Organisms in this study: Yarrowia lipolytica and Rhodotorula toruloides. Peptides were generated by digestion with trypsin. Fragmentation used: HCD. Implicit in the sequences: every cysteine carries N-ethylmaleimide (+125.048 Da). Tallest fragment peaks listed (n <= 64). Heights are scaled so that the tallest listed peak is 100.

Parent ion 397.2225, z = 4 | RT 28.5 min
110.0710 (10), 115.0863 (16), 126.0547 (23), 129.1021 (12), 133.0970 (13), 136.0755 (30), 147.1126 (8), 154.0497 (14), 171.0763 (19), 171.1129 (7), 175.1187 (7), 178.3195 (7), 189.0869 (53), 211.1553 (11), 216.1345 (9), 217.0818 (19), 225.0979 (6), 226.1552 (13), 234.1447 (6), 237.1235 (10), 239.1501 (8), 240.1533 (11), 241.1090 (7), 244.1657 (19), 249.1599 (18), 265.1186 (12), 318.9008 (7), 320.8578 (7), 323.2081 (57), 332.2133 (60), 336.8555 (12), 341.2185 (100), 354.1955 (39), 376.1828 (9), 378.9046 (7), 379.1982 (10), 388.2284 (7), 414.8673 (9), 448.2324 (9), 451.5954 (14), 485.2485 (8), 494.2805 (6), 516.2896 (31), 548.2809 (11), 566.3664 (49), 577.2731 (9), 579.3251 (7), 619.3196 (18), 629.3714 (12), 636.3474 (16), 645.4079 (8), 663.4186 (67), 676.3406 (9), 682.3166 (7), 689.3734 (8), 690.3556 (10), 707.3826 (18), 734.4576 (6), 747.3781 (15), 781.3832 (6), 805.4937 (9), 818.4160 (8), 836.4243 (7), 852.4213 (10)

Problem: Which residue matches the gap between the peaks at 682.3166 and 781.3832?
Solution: Between the peaks lies a gap of 99.0666, matching valine (V), for which the residue mass is 99.0684.

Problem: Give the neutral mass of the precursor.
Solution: The value is 1584.861 Da, the product of (m/z − 1.00728) and 4.

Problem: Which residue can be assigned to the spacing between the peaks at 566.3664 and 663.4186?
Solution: A gap of 97.0522 fits proline (P), residue mass 97.0528.

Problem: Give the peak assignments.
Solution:
110.0710 → imm H
129.1021 → y1-H2O
147.1126 → y1
171.1129 → y3++
189.0869 → a2
217.0818 → b2
225.0979 → int SH
226.1552 → y2-H2O
244.1657 → y2
323.2081 → y3-H2O
332.2133 → y6++
341.2185 → y3
566.3664 → y5
663.4186 → y6
682.3166 → b6
734.4576 → y7
781.3832 → b7
805.4937 → y8
852.4213 → b8

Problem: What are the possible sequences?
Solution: SEQSHLVAAPPKPPK (very high, 99%)

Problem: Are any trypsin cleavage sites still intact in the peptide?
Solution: The peptide contains none.

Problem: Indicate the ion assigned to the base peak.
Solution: The ion observed at m/z 341.2185 is y3. It represents the last 3 residues (PPK), charge 1+.

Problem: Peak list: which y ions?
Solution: y1, y2, y3, y5, y6, y7 and y8.